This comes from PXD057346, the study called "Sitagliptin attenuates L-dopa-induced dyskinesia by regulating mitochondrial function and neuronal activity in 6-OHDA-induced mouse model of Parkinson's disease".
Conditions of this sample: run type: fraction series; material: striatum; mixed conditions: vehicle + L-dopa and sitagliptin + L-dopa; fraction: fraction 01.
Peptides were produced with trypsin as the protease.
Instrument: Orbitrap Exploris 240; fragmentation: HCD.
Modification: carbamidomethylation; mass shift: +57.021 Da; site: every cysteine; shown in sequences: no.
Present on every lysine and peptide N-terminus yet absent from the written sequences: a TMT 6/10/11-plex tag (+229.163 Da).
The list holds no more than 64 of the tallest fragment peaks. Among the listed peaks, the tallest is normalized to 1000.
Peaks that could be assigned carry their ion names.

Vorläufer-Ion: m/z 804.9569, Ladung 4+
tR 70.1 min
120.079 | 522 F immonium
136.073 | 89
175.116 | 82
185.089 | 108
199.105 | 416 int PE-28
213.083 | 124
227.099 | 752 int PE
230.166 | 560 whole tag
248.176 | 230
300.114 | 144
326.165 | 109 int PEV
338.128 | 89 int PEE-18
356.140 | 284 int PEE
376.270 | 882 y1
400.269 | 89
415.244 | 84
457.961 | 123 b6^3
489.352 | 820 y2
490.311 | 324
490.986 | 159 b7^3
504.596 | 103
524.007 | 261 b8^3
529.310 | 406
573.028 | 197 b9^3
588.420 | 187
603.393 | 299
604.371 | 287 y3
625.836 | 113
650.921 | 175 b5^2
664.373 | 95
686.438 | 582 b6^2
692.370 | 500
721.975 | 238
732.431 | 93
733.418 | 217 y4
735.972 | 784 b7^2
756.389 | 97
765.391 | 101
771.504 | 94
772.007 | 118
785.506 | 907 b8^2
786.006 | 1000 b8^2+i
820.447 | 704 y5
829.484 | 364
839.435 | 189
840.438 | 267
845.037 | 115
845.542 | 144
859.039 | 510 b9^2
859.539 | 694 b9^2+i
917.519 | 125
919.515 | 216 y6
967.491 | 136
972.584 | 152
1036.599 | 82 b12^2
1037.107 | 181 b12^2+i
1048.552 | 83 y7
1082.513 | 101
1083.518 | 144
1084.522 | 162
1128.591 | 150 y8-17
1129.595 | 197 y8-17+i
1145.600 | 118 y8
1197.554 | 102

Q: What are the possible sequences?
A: KIKNEAVVFPEEPEVSEDLK [99%]
Probably co-isolated: AVEYFQDNSPDSPELNK, charge 3, m/z 804.40; its peaks: b2 400.269, y2 490.311, b3 529.310, y3 603.393, b4 692.370, y4 732.431, y5 829.484, b5 839.435, b6 967.491, b7 1082.513